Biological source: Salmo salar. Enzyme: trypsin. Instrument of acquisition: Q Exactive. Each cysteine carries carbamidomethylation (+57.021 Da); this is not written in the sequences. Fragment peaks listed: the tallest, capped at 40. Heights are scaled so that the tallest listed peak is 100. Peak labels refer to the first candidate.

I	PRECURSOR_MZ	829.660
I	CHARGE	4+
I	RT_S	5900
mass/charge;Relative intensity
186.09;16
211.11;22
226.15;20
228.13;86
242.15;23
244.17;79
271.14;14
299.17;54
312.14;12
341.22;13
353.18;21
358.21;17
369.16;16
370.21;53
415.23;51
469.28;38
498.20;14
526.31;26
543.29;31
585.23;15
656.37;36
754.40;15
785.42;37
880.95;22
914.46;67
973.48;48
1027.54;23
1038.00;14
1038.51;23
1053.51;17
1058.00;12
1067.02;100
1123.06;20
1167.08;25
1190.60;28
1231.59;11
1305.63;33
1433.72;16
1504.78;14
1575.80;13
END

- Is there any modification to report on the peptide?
  None.

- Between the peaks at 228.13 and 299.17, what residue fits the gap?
  The two peaks differ by 71.04; this matches alanine (A), residue mass 71.04.

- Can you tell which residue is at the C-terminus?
  Lysine, i.e. K.

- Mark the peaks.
  244.17: y2; 358.21: y3; 415.23: y4; 543.29: y5; 656.37: y6; 785.42: y7; 914.46: y8; 1027.54: y9; 1190.60: y10; 1305.63: y11; 1433.72: y12; 1575.80: y14; 880.95: y16 2+; 973.48: y18 2+; 1038.00: y19 2+; 1123.06: y21 2+; 228.13: b2; 299.17: b3; 370.21: b4; 469.28: b5; 754.40: b8; 226.15: y2-H2O; 1058.00: y20-NH3 2+; 211.11: b2-NH3; 353.18: b4-NH3; 1053.51: b11-H2O; 186.09: int(GQ); 242.15: int(LQ); 271.14: int(QAA); 1038.51: y19 2+ isotope

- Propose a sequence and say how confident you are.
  {"VQAAVGPMTESLGEGQGQAAKDYIEELQGNPK": "99%"}

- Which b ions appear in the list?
  b2, b3, b4, b5 and b8.

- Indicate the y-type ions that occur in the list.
  y2, y3, y4, y5, y6, y7, y8, y9, y10, y11, y12, y14, y16, y18, y19 and y21.